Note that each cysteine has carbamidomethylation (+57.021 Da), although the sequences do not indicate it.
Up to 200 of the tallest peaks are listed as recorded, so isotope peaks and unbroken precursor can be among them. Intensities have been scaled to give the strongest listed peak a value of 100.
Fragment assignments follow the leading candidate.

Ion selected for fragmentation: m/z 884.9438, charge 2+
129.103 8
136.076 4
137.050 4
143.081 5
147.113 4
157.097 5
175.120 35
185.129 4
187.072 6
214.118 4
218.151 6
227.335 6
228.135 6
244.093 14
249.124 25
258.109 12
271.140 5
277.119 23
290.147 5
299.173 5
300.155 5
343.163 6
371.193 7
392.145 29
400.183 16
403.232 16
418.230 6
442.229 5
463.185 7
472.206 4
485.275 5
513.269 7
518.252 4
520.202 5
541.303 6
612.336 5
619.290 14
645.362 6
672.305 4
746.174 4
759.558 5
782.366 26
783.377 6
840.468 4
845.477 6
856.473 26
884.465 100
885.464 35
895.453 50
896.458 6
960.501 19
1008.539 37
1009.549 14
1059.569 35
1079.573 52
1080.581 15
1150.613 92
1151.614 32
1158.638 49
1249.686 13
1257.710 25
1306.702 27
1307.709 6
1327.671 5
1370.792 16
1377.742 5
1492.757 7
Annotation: y1 (175.120), y2 (290.147), y3 (403.232), y4 (518.252), y6 (782.366), y7 (895.453), y8 (1008.539), y9 (1079.573), y10 (1150.613), y11 (1249.686), y12 (1306.702), y13 (1377.742), y14 (1492.757), b2 (277.119), b3 (392.145), b4 (463.185), b5 (520.202), b7-H2O (672.305), a2 (249.124), internal-GV-CO (129.103), internal-GV (157.097), internal-AI (185.129), internal-DA (187.072), internal-AGV (228.135), internal-DAG (244.093), internal-AGVA (299.173), internal-DAGV (343.163), imm(Y) (136.076), y6 isotope (783.377), y7 isotope (896.458), y8 isotope (1009.549), y9 isotope (1080.581), y10 isotope (1151.614), y12 isotope (1307.709)
Call: FEDAGVAAIIYTDIDR (confident)
Modified residues: none | Calculated monoisotopic mass: 1767.8679 Da | Mass error: +2.9 ppm | Backbone bonds with an ion: 13 of 15 | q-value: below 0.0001 | From protein: 1-(5-phosphoribosyl)-5-[(5-phosphoribosylamino)methylideneamino] imidazole-4-carboxamide isomerase (hisA, A1B387)
Looks chimeric with: AAAGELVVVDSLNIAEAK (2+, m/z 885.49): b2 (143.081), y1 (147.113), b3 (214.118), y2 (218.151), b4 (271.140), b5 (400.183), y4 (418.230), b6 (513.269), b7 (612.336), y6 (645.362), y8 (845.477), y9 (960.501), y10 (1059.569), y11 (1158.638), y12 (1257.710), y13 (1370.792)

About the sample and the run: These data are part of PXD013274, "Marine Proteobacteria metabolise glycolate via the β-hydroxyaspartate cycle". Derived from Paracoccus denitrificans PD1222. Conditions of this sample: strain: PD1222; material: cells; time: mid-exponential phase; extract: SDS lysate, tryptic peptides (SP3). Enzyme: trypsin. Acquired on Q Exactive.